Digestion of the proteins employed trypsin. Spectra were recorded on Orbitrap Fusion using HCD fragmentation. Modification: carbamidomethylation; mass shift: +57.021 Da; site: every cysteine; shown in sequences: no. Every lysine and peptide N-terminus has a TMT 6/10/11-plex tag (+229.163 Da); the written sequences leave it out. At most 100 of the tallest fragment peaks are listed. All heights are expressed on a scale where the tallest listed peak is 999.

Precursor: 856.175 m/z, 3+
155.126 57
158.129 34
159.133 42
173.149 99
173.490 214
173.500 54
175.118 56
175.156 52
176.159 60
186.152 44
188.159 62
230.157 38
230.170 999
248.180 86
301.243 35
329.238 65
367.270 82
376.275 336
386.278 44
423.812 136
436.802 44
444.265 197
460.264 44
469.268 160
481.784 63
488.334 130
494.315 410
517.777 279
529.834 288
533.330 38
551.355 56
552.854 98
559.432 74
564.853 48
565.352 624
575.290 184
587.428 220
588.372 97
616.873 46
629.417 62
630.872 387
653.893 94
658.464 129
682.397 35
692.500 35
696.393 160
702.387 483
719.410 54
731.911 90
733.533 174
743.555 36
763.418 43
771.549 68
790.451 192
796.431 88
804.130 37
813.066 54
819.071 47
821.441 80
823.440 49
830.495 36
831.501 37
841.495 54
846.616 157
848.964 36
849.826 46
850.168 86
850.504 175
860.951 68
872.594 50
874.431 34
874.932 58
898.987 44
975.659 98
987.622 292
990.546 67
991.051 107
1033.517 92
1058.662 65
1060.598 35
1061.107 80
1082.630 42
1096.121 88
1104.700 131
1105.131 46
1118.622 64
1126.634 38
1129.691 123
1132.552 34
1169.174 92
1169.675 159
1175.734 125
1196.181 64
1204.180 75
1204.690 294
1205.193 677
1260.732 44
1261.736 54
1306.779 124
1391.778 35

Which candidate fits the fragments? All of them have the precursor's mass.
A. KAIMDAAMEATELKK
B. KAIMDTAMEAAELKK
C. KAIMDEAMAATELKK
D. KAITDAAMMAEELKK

Answer: D (KAITDAAMMAEELKK). The counts of b and y ions that match are 15 for A, 15 for B, 15 for C and 36 for D.

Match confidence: confident, 99%
What each peak is:
mz,ion
376.275,y1 +K
733.533,y2 +K
367.270,y2^2+
846.616,y3 +L
423.812,y3^2+
975.659,y4 +E
488.334,y4^2+
1104.700,y5 +E
552.854,y5^2+
1175.734,y6 +A
588.372,y6^2+
1306.779,y7 +M
653.893,y7^2+
719.410,y8^2+ +M
790.451,y10^2+ +AA
990.546,y14^2+
587.428,b1 +K
658.464,b2 +A
771.549,b3 +I
386.278,b3^2+
872.594,b4 +T
436.802,b4^2+
987.622,b5 +D
494.315,b5^2+
1058.662,b6 +A
529.834,b6^2+
1129.691,b7 +A
565.352,b7^2+
1260.732,b8 +M
630.872,b8^2+
1391.778,b9 +M
696.393,b9^2+
731.911,b10^2+ +A
796.431,b11^2+ +E
860.951,b12^2+ +E
1096.121,b14^2+ +LK
559.432,a1
743.555,a3
850.168,prec-H2O^3+
850.504,prec-NH3^3+
230.170,intact tag
991.051,y14^2+ iso1
1261.736,b8 iso1
Looks chimeric with: GFVTERDDILCPDCGKDI, 3+, precursor 856.77. Ions: b3 533.330, b5 763.418, y5 821.441, y7 1033.517